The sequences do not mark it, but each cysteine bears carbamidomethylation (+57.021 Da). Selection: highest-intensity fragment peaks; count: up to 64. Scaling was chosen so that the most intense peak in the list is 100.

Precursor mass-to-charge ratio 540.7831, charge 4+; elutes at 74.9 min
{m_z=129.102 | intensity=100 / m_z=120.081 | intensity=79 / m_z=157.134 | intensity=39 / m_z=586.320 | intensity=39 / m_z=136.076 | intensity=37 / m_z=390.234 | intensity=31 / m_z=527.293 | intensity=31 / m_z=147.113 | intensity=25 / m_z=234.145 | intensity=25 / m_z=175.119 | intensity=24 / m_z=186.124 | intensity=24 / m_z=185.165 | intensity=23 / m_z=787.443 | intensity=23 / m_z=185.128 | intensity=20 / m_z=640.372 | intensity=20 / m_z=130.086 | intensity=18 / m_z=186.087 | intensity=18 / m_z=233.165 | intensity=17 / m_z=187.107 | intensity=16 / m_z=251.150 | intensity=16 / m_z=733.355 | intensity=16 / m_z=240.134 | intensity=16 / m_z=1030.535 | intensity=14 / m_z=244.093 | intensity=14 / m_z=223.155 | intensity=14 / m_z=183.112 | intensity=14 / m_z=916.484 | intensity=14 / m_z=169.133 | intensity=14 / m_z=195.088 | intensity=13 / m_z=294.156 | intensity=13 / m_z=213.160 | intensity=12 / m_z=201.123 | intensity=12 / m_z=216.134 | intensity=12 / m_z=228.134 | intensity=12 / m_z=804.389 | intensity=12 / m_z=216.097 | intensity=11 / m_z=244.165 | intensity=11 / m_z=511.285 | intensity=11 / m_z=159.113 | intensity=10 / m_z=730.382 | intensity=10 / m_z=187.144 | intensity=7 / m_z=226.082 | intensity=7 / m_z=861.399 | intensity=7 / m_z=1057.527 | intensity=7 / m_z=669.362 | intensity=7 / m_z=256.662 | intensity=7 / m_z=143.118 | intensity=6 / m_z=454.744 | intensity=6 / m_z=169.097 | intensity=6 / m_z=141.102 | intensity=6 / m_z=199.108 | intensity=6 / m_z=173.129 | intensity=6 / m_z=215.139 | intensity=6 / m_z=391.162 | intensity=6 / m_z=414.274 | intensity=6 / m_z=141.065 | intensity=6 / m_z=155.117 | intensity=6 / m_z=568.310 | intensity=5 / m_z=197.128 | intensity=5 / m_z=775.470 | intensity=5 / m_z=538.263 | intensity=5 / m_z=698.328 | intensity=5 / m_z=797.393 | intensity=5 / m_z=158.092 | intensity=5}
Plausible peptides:
1) KATLDGM(ox)ANVLNEFLHGVSK | 0.99
Modified residues: oxidation on M7 | Formula: C94H154N26O30S | Calculated monoisotopic mass: 2159.1045 Da | Precursor error: -0.6 ppm | Share of listed intensity explained: 68% | Bonds covered: 12 of 19 | Protein match: Cytoplasmic filament protein A (cfpA, Q73PF7) | Species: Treponema denticola | Neutral mass: 2159.103 Da
Annotation:
{m_z=129.102 | intensity=100 | label=y1-H2O / m_z=120.081 | intensity=79 | label=imm(F) / m_z=157.134 | intensity=39 | label=n/a / m_z=586.320 | intensity=39 | label=b6 / m_z=136.076 | intensity=37 | label=n/a / m_z=390.234 | intensity=31 | label=y4 / m_z=527.293 | intensity=31 | label=y5 / m_z=147.113 | intensity=25 | label=y1 / m_z=234.145 | intensity=25 | label=y2 / m_z=175.119 | intensity=24 | label=n/a / m_z=186.124 | intensity=24 | label=n/a / m_z=185.165 | intensity=23 | label=internal VL-CO / m_z=787.443 | intensity=23 | label=y7 / m_z=185.128 | intensity=20 | label=n/a / m_z=640.372 | intensity=20 | label=y6 / m_z=130.086 | intensity=18 | label=y1-NH3 / m_z=186.087 | intensity=18 | label=internal AN / m_z=233.165 | intensity=17 | label=n/a / m_z=187.107 | intensity=16 | label=y4-NH3(2+) / m_z=251.150 | intensity=16 | label=internal LH / m_z=733.355 | intensity=16 | label=b7 / m_z=240.134 | intensity=16 | label=n/a / m_z=1030.535 | intensity=14 | label=y9 / m_z=244.093 | intensity=14 | label=internal NE / m_z=223.155 | intensity=14 | label=internal LH-CO / m_z=183.112 | intensity=14 | label=b2-NH3 / m_z=916.484 | intensity=14 | label=y8 / m_z=169.133 | intensity=14 | label=n/a / m_z=195.088 | intensity=13 | label=internal HG / m_z=294.156 | intensity=13 | label=internal HGV / m_z=213.160 | intensity=12 | label=internal VL / m_z=201.123 | intensity=12 | label=n/a / m_z=216.134 | intensity=12 | label=y2-H2O / m_z=228.134 | intensity=12 | label=internal LN / m_z=804.389 | intensity=12 | label=b8 / m_z=216.097 | intensity=11 | label=internal NE-CO / m_z=244.165 | intensity=11 | label=n/a / m_z=511.285 | intensity=11 | label=b5-H2O / m_z=159.113 | intensity=10 | label=n/a / m_z=730.382 | intensity=10 | label=n/a / m_z=187.144 | intensity=7 | label=internal TL-CO / m_z=226.082 | intensity=7 | label=internal NE-H2O / m_z=861.399 | intensity=7 | label=n/a / m_z=1057.527 | intensity=7 | label=n/a / m_z=669.362 | intensity=7 | label=n/a / m_z=256.662 | intensity=7 | label=n/a / m_z=143.118 | intensity=6 | label=n/a / m_z=454.744 | intensity=6 | label=n/a / m_z=169.097 | intensity=6 | label=n/a / m_z=141.102 | intensity=6 | label=n/a / m_z=199.108 | intensity=6 | label=n/a / m_z=173.129 | intensity=6 | label=n/a / m_z=215.139 | intensity=6 | label=internal TL / m_z=391.162 | intensity=6 | label=internal NEF / m_z=414.274 | intensity=6 | label=b4 / m_z=141.065 | intensity=6 | label=n/a / m_z=155.117 | intensity=6 | label=n/a / m_z=568.310 | intensity=5 | label=b6-H2O / m_z=197.128 | intensity=5 | label=internal TL-H2O / m_z=775.470 | intensity=5 | label=n/a / m_z=538.263 | intensity=5 | label=n/a / m_z=698.328 | intensity=5 | label=n/a / m_z=797.393 | intensity=5 | label=n/a / m_z=158.092 | intensity=5 | label=internal AN-CO}

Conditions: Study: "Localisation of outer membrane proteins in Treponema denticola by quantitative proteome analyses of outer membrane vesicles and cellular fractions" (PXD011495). The sample under study is from Treponema denticola ATCC 35405. Digestion enzyme: trypsin. The measurements were made on Q Exactive.